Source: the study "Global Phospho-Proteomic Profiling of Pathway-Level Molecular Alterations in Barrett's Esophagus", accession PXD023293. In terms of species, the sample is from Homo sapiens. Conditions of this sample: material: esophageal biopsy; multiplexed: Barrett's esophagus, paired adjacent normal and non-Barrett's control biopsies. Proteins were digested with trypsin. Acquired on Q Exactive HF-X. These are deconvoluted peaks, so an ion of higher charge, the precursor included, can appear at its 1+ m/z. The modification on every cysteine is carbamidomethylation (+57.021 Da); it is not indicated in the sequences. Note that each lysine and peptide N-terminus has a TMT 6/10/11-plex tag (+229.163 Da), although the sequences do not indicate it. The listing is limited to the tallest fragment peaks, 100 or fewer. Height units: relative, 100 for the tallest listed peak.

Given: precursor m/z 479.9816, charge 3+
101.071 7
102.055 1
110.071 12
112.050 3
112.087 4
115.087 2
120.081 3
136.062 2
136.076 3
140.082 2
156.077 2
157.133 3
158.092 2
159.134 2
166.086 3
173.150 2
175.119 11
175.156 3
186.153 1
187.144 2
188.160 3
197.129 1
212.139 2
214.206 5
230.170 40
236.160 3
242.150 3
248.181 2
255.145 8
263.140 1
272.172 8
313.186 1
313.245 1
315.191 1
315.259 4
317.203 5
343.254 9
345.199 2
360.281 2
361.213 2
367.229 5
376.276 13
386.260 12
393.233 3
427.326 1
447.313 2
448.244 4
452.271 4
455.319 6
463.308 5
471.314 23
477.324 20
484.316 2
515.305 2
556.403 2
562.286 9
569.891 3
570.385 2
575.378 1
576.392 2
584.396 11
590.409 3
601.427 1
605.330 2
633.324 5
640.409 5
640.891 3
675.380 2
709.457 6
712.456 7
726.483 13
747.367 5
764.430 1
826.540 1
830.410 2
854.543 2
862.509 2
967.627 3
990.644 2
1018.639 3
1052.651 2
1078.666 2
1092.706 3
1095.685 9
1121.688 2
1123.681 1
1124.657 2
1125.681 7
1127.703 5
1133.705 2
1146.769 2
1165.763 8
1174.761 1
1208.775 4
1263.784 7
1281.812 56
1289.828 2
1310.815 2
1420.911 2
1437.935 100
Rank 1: LQLQPKPR
Match probability: 0.99
Chemical formula: C60[13C]8H118N16[15N]2O15
Monoisotopic mass: 1436.9233 Da
Explained intensity: 46%
Neutral mass: 1436.923 Da
Stretches of unproven order: P5-K6
Peak annotations: y1 at 175.119, y2 at 272.172, y4 at 726.483, y5 at 854.543, y6 at 967.627, y6++ at 484.316, y7 at 1095.685, b1 at 343.254, b2 at 471.314, b3 at 584.396, b4 at 712.456, y1-NH3 at 158.092, y2-NH3 at 255.145, y4-NH3 at 709.457, y7-NH3 at 1078.666, b6-NH3++ at 575.378, a1 at 315.259, a3 at 556.403, prec at 1437.935, Imm-Q at 101.071, Imm-R-NH3 at 112.087, cleaved tag at 230.170